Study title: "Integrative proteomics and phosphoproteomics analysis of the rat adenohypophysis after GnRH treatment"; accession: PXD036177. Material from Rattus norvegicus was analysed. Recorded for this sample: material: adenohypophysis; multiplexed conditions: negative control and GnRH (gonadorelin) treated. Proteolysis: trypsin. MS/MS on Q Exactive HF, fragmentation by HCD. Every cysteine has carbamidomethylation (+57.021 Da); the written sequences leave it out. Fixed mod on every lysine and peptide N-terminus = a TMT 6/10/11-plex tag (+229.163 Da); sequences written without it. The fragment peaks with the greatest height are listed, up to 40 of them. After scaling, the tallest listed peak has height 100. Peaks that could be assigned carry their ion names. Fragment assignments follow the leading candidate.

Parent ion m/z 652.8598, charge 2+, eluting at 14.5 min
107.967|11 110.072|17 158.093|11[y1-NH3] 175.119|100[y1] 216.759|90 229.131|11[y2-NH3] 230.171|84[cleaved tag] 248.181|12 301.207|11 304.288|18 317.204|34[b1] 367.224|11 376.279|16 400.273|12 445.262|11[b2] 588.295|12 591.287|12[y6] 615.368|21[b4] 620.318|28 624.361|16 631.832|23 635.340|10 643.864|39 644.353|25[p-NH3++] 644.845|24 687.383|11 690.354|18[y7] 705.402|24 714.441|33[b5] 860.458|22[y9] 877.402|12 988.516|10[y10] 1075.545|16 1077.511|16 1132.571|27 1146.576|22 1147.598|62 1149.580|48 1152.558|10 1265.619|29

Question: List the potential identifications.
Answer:
1) SQGLVSGSNAR, probability 0.99

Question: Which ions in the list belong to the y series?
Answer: y1, y6, y7, y9 and y10.

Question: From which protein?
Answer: Translation initiation factor eIF2B subunit delta (Eif2b4, Q63186), residues 216 to 226.

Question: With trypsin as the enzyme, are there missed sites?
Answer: The peptide contains none.

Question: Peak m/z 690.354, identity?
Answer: The peak at m/z 690.354 is the ion y7, which here means the last 7 residues (VSGSNAR), charge 1+.